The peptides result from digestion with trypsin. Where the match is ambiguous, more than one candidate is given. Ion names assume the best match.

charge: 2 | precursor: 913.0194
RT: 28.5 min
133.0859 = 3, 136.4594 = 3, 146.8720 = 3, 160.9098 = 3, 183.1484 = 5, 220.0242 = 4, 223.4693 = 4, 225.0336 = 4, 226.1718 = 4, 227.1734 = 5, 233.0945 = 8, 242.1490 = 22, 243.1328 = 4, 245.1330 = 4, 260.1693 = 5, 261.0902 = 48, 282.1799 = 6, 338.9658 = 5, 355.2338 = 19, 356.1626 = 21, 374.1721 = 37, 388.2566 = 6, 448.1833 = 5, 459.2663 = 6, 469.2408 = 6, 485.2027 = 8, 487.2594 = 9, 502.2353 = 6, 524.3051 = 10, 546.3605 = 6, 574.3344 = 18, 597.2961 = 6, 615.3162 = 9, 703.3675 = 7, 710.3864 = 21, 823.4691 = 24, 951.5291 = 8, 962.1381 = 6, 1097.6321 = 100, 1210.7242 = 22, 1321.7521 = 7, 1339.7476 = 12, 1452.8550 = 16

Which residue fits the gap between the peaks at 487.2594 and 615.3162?
That is a gap of 128.0568, so it matches glutamine (Q) (residue mass 128.0586).

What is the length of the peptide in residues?
15 residues long.

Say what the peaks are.
227.1734,int LL
233.0945,a2
242.1490,int LQ
243.1328,int LE
245.1330,int ML
261.0902,b2
282.1799,int PIA
355.2338,int LLQ
356.1626,b3-H2O
374.1721,b3
388.2566,y3
459.2663,a4
469.2408,b4-H2O
487.2594,b4
524.3051,int PIALE
574.3344,y4
597.2961,b5-H2O
615.3162,b5
703.3675,y5
710.3864,b6-H2O
1097.6321,y9
1210.7242,y10
1321.7521,y11-NH3

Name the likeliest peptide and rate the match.
EMLLQIPIALEWLQK
Confidence: 0.99

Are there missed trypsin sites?
The peptide contains none.

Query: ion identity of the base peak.
m/z 1097.6321 is labelled y9, which refers to the last 9 residues (PIALEWLQK), charge 1+.